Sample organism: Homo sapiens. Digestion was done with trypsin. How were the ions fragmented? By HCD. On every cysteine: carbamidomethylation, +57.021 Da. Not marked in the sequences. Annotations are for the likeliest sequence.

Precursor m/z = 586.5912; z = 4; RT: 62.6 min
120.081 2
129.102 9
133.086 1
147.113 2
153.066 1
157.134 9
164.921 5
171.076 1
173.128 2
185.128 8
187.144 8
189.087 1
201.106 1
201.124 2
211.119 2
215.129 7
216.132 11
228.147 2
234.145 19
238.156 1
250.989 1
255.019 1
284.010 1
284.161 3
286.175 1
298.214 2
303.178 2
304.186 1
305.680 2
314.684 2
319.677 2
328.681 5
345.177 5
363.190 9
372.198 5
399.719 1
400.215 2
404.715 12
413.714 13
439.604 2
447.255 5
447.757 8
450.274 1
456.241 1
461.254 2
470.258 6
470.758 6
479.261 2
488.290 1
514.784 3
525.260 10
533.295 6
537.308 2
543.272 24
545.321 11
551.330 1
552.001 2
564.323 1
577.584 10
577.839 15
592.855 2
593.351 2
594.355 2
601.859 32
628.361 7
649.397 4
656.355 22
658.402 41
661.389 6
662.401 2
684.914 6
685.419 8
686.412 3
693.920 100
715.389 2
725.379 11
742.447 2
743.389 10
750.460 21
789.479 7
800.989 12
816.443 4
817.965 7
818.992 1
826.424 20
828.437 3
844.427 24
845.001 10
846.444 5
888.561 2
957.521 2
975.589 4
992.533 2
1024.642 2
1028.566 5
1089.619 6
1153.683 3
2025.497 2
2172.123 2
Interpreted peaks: 129.102: y1-H2O, 147.113: y1, 157.134: internal IA-CO, 171.076: internal ST-H2O, 173.128: internal SL-CO, 185.128: internal IA, 189.087: internal ST, 201.124: internal SL, 211.119: b2-NH3, 216.132: y2-H2O, 228.147: b2, 234.145: y2, 286.175: internal TIA, 298.214: internal IAI, 319.677: b6-H2O++, 328.681: b6++, 345.177: y3-H2O, 363.190: y3, 372.198: b7++, 413.714: b8-H2O++, 456.241: b4, 470.258: b9-H2O++, 470.758: b9-NH3++, 479.261: b9++, 488.290: y9++, 514.784: b10++, 525.260: b5-H2O, 533.295: y5, 543.272: b5, 545.321: y10++, 592.855: y11-H2O++, 593.351: y11-NH3++, 601.859: y11++, 628.361: a6, 649.397: y12-H2O++, 656.355: b6, 658.402: y12++, 661.389: y6, 684.914: y13-H2O++, 685.419: y13-NH3++, 693.920: y13++, 715.389: a7, 725.379: b7-H2O, 743.389: b7, 750.460: y14++, 789.479: y7, 800.989: y15++, 816.443: a8, 826.424: b8-H2O, 844.427: b8, 888.561: y8, 957.521: b9, 975.589: y9, 1028.566: b10, 1089.619: y10
Ranking:
1. ARPMSLSTIAILNSVKKAVESK 0.99
Formula: C102H183N29O31S; Calculated mass: 2342.3356 Da; Mass error: +0.1 ppm; Share of listed intensity explained: 79%; Backbone bonds with an ion: 18 of 21; Measured neutral mass: 2342.336 Da